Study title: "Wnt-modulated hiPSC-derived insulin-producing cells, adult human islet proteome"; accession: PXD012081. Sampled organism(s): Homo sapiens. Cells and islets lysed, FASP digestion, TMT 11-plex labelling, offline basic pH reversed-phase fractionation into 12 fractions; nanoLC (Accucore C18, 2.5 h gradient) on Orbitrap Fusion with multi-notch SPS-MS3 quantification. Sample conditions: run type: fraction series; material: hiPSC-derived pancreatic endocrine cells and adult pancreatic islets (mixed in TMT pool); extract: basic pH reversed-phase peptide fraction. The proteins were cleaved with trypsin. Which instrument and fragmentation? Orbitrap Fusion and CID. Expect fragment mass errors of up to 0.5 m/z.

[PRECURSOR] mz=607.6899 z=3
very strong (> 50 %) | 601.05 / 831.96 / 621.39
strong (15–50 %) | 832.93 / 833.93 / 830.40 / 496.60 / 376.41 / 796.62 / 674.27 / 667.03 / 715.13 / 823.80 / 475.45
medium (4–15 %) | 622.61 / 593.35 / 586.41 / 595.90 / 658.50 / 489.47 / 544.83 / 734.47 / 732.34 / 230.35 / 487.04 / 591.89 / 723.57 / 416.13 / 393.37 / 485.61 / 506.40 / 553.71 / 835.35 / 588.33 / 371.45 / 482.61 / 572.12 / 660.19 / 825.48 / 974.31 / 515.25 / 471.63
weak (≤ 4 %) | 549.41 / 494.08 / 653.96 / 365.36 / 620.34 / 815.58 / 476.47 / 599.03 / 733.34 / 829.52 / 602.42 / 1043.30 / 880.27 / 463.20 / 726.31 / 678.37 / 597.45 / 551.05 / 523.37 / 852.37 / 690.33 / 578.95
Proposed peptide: [+229.1629]-YIDITRPEEVK[+229.1629] (confidence 99%)
Mods: a TMT 6/10/11-plex tag on the N-terminus and a TMT 6/10/11-plex tag on K11 | Elemental formula: C77[13C]8H139N17[15N]2O24 | Precursor mass error: +1.6 ppm | Intensity explained: 49% | Protein's organism: Homo sapiens | Precursor neutral mass: 1820.048 Da
Assignments: 376.41 is y1, 475.45 is y2, 830.40 is y5, 494.08 is y6++, 601.05 is y8++, 658.50 is y9++, 715.13 is y10++, 393.37 is b1, 506.40 is b2, 621.39 is b3, 734.47 is b4, 496.60 is b6++, 674.27 is b9++, 723.57 is b10++, 586.41 is y3-H2O, 591.89 is y8-H2O++, 365.36 is a1, 593.35 is a3, 476.47 is y2 13C